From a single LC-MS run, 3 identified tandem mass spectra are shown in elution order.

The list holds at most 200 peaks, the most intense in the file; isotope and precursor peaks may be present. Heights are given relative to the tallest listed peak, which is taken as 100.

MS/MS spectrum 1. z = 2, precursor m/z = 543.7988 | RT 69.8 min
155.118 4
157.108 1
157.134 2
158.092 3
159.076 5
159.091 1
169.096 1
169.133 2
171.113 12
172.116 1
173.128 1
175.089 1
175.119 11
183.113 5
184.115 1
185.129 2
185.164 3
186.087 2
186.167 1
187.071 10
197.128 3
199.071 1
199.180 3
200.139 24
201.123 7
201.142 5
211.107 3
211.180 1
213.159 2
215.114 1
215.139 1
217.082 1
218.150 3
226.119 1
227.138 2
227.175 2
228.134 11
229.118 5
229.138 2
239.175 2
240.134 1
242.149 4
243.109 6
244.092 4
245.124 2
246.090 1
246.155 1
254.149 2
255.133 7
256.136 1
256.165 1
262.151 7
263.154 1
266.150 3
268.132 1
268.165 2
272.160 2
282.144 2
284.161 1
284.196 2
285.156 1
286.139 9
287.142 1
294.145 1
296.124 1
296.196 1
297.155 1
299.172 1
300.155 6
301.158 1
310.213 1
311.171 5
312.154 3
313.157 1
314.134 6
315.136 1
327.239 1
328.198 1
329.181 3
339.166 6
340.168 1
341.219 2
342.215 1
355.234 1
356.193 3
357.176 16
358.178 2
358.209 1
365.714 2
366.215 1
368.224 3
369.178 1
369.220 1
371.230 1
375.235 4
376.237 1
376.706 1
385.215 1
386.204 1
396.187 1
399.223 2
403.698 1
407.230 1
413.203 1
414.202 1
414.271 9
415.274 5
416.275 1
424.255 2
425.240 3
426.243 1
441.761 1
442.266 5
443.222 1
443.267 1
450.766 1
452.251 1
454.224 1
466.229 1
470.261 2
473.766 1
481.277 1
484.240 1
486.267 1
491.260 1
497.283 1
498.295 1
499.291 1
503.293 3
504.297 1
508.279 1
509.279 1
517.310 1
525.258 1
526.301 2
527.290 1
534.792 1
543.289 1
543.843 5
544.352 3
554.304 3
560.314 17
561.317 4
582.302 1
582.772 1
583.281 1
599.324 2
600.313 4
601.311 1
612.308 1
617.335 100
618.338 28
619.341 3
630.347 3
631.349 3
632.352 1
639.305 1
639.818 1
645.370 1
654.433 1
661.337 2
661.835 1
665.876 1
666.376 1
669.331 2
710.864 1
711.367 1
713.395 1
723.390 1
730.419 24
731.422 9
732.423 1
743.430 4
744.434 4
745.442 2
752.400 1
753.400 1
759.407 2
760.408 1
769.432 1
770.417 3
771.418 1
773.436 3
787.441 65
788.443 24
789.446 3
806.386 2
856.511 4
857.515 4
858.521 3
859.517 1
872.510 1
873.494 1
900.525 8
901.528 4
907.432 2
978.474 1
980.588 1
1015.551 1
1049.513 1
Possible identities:
  ADLGLGGQLSR (confident, 99%)
Elemental formula: C45H79N15O16
Share of listed intensity explained: 66%
Precursor neutral mass: 1085.583 Da
Annotated peaks: 157.108 = y1-H2O; 158.092 = y1-NH3; 159.076 = a2; 171.113 = int(LG); 172.116 = int(LG)+i; 173.128 = int(LS-CO); 175.119 = y1; 183.113 = int(LS-H2O); 184.115 = int(LS-H2O)+i; 186.087 = int(GQ); 187.071 = b2; 201.123 = int(LS); 229.118 = int(DL); 242.149 = int(QL); 243.109 = int(GGQ); 245.124 = y2-NH3; 262.151 = y2; 263.154 = y2+i; 272.160 = a3; 282.144 = b3-H2O; 284.196 = int(LGL); 285.156 = int(GLGG); 286.139 = int(DLG); 287.142 = int(DLG)+i; 299.172 = int(GQL); 300.155 = b3; 301.158 = b3+i; 329.181 = a4; 339.166 = b4-H2O; 340.168 = b4-H2O+i; 356.193 = int(LGGQ); 357.176 = b4; 358.178 = b4+i; 358.209 = y3-NH3; 365.714 = y7^2; 366.215 = y7^2+i; 375.235 = y3; 376.237 = y3+i; 385.215 = y8-H2O^2; 386.204 = int(GQLS); 399.223 = int(DLGL); 441.761 = y9-H2O^2; 442.266 = a5; 443.267 = a5+i; 450.766 = y9^2; 452.251 = b5-H2O; 470.261 = b5; 486.267 = y4-NH3; 503.293 = y4; 504.297 = y4+i; 508.279 = y10^2; 534.792 = parent-H2O^2; 560.314 = y5; 561.317 = y5+i; 599.324 = y6-H2O; 600.313 = y6-NH3; 601.311 = y6-NH3+i; 617.335 = y6; 618.338 = y6+i; 619.341 = y6+2i; 713.395 = y7-NH3; 730.419 = y7; 731.422 = y7+i; 732.423 = y7+2i; 769.432 = y8-H2O; 770.417 = y8-NH3; 771.418 = y8-NH3+i; 787.441 = y8; 788.443 = y8+i; 789.446 = y8+2i; 900.525 = y9; 901.528 = y9+i; 1015.551 = y10
Likely also present: NIILSEPVAK, charge 2, m/z 542.32; its peaks: 218.150 = y2; 228.134 = b2; 341.219 = b3; 414.271 = y4; 630.347 = y6; 743.430 = y7; 856.511 = y8

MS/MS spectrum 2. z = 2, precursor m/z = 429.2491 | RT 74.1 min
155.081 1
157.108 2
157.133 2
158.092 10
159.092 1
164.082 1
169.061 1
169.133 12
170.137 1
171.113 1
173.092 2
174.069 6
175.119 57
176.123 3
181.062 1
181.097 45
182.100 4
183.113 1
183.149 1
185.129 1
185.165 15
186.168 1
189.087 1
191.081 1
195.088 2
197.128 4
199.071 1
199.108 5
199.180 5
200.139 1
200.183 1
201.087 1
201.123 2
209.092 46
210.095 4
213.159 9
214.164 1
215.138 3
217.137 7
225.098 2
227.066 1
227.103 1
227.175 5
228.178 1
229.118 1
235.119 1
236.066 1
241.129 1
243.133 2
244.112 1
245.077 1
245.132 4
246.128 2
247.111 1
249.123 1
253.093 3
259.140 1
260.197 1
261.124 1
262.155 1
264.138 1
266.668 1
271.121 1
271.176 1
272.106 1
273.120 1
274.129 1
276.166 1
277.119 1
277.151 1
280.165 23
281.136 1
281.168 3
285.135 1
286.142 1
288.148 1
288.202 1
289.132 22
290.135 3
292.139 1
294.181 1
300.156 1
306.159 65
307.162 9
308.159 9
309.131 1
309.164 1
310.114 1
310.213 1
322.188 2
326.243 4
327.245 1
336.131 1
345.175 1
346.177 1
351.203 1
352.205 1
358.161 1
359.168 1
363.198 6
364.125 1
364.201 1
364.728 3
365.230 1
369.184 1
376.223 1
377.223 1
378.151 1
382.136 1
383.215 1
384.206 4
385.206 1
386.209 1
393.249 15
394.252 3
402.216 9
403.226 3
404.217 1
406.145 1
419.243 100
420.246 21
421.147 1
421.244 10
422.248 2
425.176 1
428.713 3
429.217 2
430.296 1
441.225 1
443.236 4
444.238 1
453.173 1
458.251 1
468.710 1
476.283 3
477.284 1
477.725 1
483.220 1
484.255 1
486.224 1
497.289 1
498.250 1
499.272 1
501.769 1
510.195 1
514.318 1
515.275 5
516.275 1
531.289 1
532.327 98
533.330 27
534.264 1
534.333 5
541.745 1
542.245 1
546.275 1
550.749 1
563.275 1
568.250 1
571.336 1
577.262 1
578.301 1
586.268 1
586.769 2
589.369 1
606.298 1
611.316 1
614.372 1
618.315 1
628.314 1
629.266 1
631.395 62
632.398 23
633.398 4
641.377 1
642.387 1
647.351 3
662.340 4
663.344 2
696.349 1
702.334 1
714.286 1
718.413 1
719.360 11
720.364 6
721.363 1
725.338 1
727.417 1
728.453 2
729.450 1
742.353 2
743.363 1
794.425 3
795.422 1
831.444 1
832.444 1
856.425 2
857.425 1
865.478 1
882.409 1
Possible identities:
  EPVLLMR (confident, 99%)
Elemental formula: C38H68N10O10S
Share of listed intensity explained: 70%
Precursor neutral mass: 856.484 Da
Annotated peaks: 157.108 = y1-H2O; 158.092 = y1-NH3; 169.133 = int(PV-CO); 170.137 = int(PV-CO)+i; 175.119 = y1; 176.123 = y1+i; 185.165 = int(VL-CO); 186.168 = int(VL-CO)+i; 197.128 = int(PV); 199.108 = a2; 199.180 = int(LL-CO); 200.183 = int(LL-CO)+i; 209.092 = b2-H2O; 210.095 = b2-H2O+i; 213.159 = int(VL); 214.164 = int(VL)+i; 217.137 = int(LM-CO); 227.103 = b2; 227.175 = int(LL); 228.178 = int(LL)+i; 245.132 = int(LM); 266.668 = y4^2; 288.148 = y2-H2O; 289.132 = y2-NH3; 290.135 = y2-NH3+i; 306.159 = y2; 307.162 = y2+i; 308.159 = b3-H2O; 309.164 = b3-H2O+i; 310.213 = int(PVL); 326.243 = int(VLL); 327.245 = int(VLL)+i; 364.728 = y6^2; 365.230 = y6^2+i; 402.216 = y3-NH3; 419.243 = y3; 420.246 = y3+i; 514.318 = y4-H2O; 532.327 = y4; 533.330 = y4+i; 534.333 = y4+2i; 614.372 = y5-NH3; 631.395 = y5; 632.398 = y5+i; 633.398 = y5+2i; 728.453 = y6; 729.450 = y6+i
Likely also present: IEDAKGPHFEILSTR, charge 4, m/z 428.98; its peaks: 243.133 = b2; 276.166 = y2; 358.161 = b3; 363.198 = y3; 476.283 = y4; 589.369 = y5; 718.413 = y6; 865.478 = y7

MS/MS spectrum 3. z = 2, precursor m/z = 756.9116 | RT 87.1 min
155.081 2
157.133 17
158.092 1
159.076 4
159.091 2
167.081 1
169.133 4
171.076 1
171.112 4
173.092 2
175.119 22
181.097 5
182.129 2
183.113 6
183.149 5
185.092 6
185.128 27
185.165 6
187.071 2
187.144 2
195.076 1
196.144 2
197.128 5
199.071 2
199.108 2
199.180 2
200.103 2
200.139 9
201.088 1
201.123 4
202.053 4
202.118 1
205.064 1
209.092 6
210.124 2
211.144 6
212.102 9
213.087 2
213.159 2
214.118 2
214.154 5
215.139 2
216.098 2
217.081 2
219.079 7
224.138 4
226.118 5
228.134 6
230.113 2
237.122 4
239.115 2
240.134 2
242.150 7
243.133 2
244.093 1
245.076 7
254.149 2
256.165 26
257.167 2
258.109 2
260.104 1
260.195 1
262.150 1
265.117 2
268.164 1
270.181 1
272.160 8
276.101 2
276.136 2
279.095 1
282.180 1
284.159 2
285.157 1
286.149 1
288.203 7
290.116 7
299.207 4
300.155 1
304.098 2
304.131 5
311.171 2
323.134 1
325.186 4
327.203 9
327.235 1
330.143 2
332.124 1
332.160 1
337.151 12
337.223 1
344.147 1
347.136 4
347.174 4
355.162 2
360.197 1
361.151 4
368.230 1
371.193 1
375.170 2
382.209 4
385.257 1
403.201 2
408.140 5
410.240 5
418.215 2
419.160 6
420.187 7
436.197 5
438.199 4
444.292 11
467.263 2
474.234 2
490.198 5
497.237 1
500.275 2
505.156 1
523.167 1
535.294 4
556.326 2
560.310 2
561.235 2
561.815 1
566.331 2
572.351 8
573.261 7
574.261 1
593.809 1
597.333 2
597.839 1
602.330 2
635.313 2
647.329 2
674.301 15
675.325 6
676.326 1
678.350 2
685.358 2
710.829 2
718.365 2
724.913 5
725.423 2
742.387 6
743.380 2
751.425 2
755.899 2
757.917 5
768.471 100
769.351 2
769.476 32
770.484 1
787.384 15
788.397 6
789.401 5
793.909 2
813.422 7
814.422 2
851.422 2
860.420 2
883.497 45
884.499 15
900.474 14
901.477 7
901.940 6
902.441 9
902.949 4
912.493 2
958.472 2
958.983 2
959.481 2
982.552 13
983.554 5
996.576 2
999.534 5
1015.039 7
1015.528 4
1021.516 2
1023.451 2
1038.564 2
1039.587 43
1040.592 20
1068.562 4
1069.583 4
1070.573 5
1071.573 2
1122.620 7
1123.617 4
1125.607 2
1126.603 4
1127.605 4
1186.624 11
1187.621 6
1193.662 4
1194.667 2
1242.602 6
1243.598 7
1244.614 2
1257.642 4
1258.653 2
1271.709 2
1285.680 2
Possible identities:
  ALAAM[Oxidation]GVDPVQGVLR (confident, 99%)
Elemental formula: C65H113N19O20S
Share of listed intensity explained: 52%
Precursor neutral mass: 1511.809 Da
Annotated peaks: 157.133 = a2; 158.092 = y1-NH3; 169.133 = int(PV-CO); 175.119 = y1; 185.092 = int(DP-CO); 185.128 = b2; 185.165 = int(VL-CO); 197.128 = int(PV); 200.139 = int(VQ-CO); 205.064 = int(M[Oxidation]G); 213.087 = int(DP); 213.159 = int(VL); 219.079 = int(AM[Oxidation]); 228.134 = int(VQ); 256.165 = b3; 257.167 = b3+i; 270.181 = int(GVL); 276.101 = int(AM[Oxidation]G); 285.157 = int(VQG); 288.203 = y2; 290.116 = int(AAM[Oxidation]); 299.207 = a4; 304.131 = int(M[Oxidation]GV); 325.186 = int(PVQ); 327.203 = b4; 347.136 = int(AAM[Oxidation]G); 375.170 = int(AM[Oxidation]GV); 382.209 = int(PVQG); 403.201 = int(LAAM[Oxidation]); 410.240 = b5-CH4SO; 419.160 = int(M[Oxidation]GVD); 444.292 = y4; 467.263 = b6-CH4SO; 474.234 = b5; 566.331 = b7-CH4SO; 572.351 = y5; 724.913 = parent-CH4SO^2; 768.471 = y7; 769.476 = y7+i; 770.484 = y7+2i; 883.497 = y8; 884.499 = y8+i; 1039.587 = y10; 1040.592 = y10+i; 1122.620 = y11-CH4SO; 1123.617 = y11-CH4SO+i; 1186.624 = y11; 1187.621 = y11+i; 1193.662 = y12-CH4SO; 1194.667 = y12-CH4SO+i
Likely also present: EPQTYEDYDEVIITHTC[Carbamidomethyl]R, charge 3, m/z 757.01; its peaks: 355.162 = b3; 436.197 = y3; 674.301 = y5; 787.384 = y6; 900.474 = y7; 999.534 = y8

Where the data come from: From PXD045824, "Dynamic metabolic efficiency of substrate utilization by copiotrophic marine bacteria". Organisms in this study: Alteromonas macleodii and Ruegeria pomeroyi DSS-3. Experimental condition: strain: DSS-3; material: cells; medium: acetate. The proteins underwent trypsin digestion. Measured on Orbitrap Fusion.